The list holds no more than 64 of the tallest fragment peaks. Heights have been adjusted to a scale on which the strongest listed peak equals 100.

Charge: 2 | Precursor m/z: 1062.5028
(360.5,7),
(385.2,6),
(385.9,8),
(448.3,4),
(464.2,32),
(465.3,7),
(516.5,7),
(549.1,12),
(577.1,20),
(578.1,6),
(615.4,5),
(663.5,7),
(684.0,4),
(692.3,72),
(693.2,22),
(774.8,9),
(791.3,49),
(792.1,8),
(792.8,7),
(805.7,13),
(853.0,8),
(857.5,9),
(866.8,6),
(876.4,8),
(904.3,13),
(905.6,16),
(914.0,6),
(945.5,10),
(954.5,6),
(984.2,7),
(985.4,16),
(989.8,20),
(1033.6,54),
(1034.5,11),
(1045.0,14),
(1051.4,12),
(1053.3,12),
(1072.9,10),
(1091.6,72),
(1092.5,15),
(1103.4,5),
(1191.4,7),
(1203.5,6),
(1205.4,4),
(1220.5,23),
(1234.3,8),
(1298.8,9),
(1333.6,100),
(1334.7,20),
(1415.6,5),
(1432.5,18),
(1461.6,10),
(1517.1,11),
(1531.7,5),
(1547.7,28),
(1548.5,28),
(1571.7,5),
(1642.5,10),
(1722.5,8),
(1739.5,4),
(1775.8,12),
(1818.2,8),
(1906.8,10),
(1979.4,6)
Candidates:
1. M[Dioxidation]LTAQDVSYDEARNLHTK: 0.40
Precursor neutral mass: 2122.991 Da
Assignments:
| m/z | ion |
|---|---|
| 385.2 | y3 |
| 1333.6 | y11 |
| 1547.7 | y13 |
| 774.8 | y13++ |
| 577.1 | b5 |
| 692.3 | b6 |
| 791.3 | b7 |
| 1415.6 | y12-NH3 |
| 549.1 | a5 |
| 1053.3 | parent-H2O++ |
| 578.1 | b5 13C |
| 693.2 | b6 13C |
| 792.1 | b7 13C |
| 1334.7 | y11 13C |
| 1548.5 | y13 13C |

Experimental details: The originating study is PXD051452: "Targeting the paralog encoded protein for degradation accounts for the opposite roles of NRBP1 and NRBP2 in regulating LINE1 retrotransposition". Origin (species): Homo sapiens. Experimental condition: strain: MCF-7; material: cells; extract: immunoprecipitate, in-gel trypsin digest. The proteins had been digested by trypsin. Low-resolution MS/MS; allow 0.5 m/z on fragment masses.